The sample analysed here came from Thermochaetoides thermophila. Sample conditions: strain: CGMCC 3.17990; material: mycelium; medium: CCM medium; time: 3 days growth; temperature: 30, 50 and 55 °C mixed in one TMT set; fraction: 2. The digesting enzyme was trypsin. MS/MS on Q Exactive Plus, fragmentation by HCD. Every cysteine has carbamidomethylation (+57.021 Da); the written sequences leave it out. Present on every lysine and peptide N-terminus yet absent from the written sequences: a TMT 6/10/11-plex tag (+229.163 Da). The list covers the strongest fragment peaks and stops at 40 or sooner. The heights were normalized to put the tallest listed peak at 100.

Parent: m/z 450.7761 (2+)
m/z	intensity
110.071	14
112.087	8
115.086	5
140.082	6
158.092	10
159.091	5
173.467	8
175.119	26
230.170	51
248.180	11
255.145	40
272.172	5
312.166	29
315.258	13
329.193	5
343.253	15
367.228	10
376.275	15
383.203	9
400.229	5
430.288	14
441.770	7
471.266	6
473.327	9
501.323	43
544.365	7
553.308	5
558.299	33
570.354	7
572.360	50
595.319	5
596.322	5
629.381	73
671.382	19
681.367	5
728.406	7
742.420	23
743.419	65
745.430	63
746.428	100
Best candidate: LSAAGPR
Match probability: 0.99
PTMs: only the fixed ones
Share of listed intensity explained: 55%
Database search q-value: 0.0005
Protein: Pre-mRNA-splicing factor PRP46 (CTHT_0008910, G0S066)
Organism: Chaetomium thermophilum
Explained peaks: immonium R-NH3 112.087; y1-NH3 158.092; y1 175.119; cleaved tag 230.170; y2-NH3 255.145; y2 272.172; y3-NH3 312.166; a1 315.258; y3 329.193; b1 343.253; y4-NH3 383.203; y4 400.229; b2 430.288; p-H2O^2 441.770; y5 471.266; a3 473.327; b3 501.323; a4 544.365; y6 558.299; b4 572.360; b5 629.381